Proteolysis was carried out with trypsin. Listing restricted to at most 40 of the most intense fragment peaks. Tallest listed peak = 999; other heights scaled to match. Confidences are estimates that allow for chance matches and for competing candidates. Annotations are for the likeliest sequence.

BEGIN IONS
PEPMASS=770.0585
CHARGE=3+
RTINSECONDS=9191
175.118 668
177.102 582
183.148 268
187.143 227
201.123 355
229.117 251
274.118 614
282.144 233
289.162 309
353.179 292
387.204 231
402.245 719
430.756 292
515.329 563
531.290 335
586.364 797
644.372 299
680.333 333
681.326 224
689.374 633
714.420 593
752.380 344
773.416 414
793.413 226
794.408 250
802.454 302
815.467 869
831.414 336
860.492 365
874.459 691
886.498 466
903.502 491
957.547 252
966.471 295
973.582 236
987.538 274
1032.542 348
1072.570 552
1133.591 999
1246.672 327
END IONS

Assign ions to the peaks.
y1 = 175.118; a2 = 201.123; b2 = 229.117; b3-H2O = 282.144; y2 = 289.162; b4-H2O = 353.179; y3 = 402.245; y4 = 515.329; y5 = 586.364; y6 = 714.420; y7 = 815.467; y8 = 886.498; y9 = 957.547; y10 = 1072.570

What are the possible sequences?
EVAAFAQFGSDLDAATQALLNR [99%]

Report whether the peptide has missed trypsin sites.
The peptide contains none.

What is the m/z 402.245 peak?
The signal at m/z 402.245 corresponds to y3, namely the last 3 residues (LNR), charge 1+.

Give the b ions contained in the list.
b2.

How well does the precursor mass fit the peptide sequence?
Calculation gives m/z 770.0571, hence an error of +1.8 ppm.